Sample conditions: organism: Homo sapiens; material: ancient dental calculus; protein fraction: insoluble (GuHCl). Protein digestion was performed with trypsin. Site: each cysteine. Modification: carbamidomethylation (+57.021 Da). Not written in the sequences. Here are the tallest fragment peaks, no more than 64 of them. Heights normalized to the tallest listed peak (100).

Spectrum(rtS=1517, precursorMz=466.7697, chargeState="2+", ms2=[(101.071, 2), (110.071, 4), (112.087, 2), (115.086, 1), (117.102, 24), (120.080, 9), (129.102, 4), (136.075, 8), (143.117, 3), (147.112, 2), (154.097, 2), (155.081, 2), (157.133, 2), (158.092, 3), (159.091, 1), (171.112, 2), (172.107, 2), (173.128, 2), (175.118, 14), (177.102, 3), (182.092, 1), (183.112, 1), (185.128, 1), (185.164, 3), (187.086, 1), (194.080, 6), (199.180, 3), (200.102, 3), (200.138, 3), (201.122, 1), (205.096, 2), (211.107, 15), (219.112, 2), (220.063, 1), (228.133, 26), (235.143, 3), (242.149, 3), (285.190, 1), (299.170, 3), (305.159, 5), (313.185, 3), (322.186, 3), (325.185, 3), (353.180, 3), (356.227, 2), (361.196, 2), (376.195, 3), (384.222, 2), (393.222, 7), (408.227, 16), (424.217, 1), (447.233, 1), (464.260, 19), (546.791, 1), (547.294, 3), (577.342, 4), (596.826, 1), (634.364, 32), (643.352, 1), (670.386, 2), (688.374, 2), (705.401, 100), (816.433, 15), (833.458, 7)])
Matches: {"VQAGLAAFR": "very high, 99%"}
Error: +1.0 ppm; Share of listed intensity explained: 72%; Bond coverage: 8 of 8; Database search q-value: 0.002; Residues the ladder does not order: none
Peak labels:
* 175.118 = y1
* 322.186 = y2
* 393.222 = y3
* 464.260 = y4
* 577.342 = y5
* 634.364 = y6
* 705.401 = y7
* 833.458 = y8
* 228.133 = b2
* 299.170 = b3
* 158.092 = y1-NH3
* 305.159 = y2-NH3
* 376.195 = y3-NH3
* 447.233 = y4-NH3
* 688.374 = y7-NH3
* 816.433 = y8-NH3
* 211.107 = b2-NH3
* 200.138 = a2
* 143.117 = int GL-CO
* 157.133 = int LA-CO
* 171.112 = int GL
* 172.107 = int QA-CO
* 185.128 = int LA
* 200.102 = int QA
* 219.112 = int AF
* 242.149 = int AGL
* 313.185 = int AGLA
* 101.071 = imm(Q)
* 112.087 = imm(R-NH3)
* 120.080 = imm(F)